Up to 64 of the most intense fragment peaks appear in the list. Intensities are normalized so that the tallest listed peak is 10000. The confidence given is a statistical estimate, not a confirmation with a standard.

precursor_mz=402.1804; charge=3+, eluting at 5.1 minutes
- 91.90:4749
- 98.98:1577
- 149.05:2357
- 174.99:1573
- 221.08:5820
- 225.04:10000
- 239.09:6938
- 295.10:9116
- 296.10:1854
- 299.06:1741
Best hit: MEPC[Carbamidomethyl]AAWSPR
ID confidence: 60%
Lower-ranked matches: anything else [40%]
Measured neutral mass: 1203.519 Da
Fragment assignments: nothing assigned

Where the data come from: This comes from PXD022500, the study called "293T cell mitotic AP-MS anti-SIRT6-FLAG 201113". Sample species: Homo sapiens. Proteins were cut into peptides with trypsin. Spectra were acquired by HCD fragmentation; the instrument was Q Exactive HF.